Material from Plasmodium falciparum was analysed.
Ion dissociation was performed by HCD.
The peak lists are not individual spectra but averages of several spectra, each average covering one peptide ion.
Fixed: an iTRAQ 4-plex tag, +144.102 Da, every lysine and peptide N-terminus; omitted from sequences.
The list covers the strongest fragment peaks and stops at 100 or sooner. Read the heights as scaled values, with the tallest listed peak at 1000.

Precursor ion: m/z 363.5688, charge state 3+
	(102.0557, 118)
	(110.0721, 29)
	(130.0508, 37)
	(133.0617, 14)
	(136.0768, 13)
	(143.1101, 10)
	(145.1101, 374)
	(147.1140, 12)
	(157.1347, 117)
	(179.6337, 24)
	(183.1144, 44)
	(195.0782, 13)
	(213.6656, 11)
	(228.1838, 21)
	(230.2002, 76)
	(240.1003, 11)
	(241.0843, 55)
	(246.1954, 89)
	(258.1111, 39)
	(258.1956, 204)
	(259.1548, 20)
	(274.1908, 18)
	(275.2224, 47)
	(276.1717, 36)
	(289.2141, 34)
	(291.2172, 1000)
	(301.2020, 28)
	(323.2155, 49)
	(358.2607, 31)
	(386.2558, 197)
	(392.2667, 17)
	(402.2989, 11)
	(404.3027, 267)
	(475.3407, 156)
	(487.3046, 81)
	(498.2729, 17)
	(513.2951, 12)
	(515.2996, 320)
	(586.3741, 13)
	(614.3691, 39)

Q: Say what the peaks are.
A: y1 at 291.22, y2 at 404.30, y3 at 475.34, b1 at 258.20, b2 at 386.26, b3 at 515.30, b4 at 614.37, y1-NH3 at 274.19, b3-NH3 at 498.27, a1 at 230.20, a2 at 358.26, a3 at 487.30, a4 at 586.37, internal-QE-H2O at 240.10, internal-QE at 258.11, Imm-E at 102.06, tag ion at 145.11

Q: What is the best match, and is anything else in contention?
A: {"LQEVAIK": 0.99}

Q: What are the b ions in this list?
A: b1, b2, b3 and b4.